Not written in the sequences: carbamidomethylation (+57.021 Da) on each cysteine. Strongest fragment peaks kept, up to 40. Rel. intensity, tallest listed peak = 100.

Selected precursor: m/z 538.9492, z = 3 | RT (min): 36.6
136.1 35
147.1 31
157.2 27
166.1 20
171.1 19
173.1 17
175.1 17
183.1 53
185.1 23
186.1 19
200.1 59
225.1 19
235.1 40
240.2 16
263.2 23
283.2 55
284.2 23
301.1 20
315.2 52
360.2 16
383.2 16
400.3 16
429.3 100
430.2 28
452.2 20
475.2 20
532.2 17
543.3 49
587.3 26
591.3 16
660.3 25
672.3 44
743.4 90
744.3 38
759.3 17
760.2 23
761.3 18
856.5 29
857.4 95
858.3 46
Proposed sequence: (carb)-EKTEEVIAENPGKK
Posterior probability: 0.80
Peaks accounted for:
y1 147.1
b1 173.1
b2-H2O 283.2
b2 301.1
y4 429.3
y4 M+1 430.2
y5 543.3
b5 660.3
y6 672.3
y7 743.4
y7 M+1 744.3
b6 759.3
y8 856.5

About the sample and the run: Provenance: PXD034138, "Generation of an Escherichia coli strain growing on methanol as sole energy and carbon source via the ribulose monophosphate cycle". The sample was prepared from Escherichia coli. Recorded for this sample: material: cells. Enzyme: trypsin. Instrument: Orbitrap Fusion Lumos. Fragment tolerance: 0.5 m/z.